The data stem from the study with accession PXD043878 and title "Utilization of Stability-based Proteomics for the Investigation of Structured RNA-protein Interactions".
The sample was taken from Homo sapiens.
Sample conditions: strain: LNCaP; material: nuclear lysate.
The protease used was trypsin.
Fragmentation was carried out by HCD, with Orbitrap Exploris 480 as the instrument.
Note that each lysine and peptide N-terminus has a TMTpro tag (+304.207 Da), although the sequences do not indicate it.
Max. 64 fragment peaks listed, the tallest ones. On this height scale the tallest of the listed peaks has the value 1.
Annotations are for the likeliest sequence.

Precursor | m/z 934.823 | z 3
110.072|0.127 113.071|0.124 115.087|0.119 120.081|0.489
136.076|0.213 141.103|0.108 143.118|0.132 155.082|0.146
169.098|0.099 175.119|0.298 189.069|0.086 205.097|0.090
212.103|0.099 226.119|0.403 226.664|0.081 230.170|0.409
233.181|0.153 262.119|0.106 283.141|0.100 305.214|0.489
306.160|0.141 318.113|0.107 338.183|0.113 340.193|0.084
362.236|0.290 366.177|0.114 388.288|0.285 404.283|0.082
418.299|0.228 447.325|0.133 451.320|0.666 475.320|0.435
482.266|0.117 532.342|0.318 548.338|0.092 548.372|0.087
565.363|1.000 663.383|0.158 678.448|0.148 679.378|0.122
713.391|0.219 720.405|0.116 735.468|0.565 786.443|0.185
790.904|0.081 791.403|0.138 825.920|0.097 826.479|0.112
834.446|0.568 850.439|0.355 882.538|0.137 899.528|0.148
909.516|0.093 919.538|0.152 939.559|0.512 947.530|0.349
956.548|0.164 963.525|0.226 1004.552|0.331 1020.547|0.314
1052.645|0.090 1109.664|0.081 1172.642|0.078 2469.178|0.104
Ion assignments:
120.08 → F immonium
141.10 → internal PA-CO
155.08 → internal GP
169.10 → internal PA
189.07 → internal GM
205.10 → internal GF
226.12 → internal GPA
262.12 → internal GFG
283.14 → internal GPAG
305.21 → tag ion
318.11 → internal GME
362.24 → b1+
447.33 → a2+
451.32 → y1+
475.32 → b2+
532.34 → b3+
548.34 → y2-NH3+
565.36 → y2+
663.38 → b4+
678.45 → y3+
720.41 → b5+
735.47 → y4+
834.45 → b6+
882.54 → y5+
919.54 → a7+
939.56 → y6+
947.53 → b7+
1004.55 → b8+
1052.65 → y7+
1109.66 → y8+
1172.64 → b10+
Assignment: GIGMGNIGPAGM[Oxidation]GMEGIGFGINK (low, 50%) / GIGMGNIGPAGMGM[Oxidation]EGIGFGINK (low, 45%)
Species: Homo sapiens | Precursor neutral mass: 2801.447 Da